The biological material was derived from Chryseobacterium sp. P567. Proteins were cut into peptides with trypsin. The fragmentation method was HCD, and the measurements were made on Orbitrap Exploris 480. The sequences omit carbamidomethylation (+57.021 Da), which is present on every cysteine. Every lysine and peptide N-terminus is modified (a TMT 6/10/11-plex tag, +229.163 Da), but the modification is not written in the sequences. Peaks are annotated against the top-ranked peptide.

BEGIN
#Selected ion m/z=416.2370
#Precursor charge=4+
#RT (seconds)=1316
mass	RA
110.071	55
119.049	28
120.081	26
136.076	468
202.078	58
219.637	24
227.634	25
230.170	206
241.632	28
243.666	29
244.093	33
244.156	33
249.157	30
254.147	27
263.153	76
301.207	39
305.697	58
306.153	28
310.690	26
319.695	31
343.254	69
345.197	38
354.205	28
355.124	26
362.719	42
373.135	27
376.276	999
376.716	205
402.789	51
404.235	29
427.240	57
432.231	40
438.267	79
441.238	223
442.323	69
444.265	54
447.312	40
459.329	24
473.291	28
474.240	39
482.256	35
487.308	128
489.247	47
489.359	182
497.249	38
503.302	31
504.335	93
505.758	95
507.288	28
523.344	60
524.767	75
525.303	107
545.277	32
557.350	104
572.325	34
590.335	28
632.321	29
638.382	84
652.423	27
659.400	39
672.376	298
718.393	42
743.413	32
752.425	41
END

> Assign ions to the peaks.
y1 +K: 376.276
y2 +I: 489.359
y3 +Y: 652.423
b1 +A: 301.207
b2 +H: 438.267
b2++: 219.637
b3 +S: 525.303
b3++: 263.153
b4 +L: 638.382
b4++: 319.695
b5 +N: 752.425
b5++: 376.716
b6++ +E: 441.238
b7++ +E: 505.758
b3-H2O: 507.288
b3-H2O++: 254.147
b4-H2O++: 310.690
b6-H2O++: 432.231
b7-NH3++: 497.249
int. NE: 244.093
int. NEE-H2O: 355.124
int. NEE: 373.135
imm H: 110.071
imm Y: 136.076
tag ion: 230.170

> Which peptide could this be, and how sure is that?
AHSLNEEYIK (near certain, 99%)

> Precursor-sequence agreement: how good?
The deviation from the calculated m/z of 416.2370 is -0.1 ppm.

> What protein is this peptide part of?
WbqC-like protein family protein (SAMN05421785_104121, A0A1N7NB11, Chryseobacterium gambrini), residues 136 to 145 (other genes whose proteins hold it: 2).

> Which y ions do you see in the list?
y1, y2 and y3.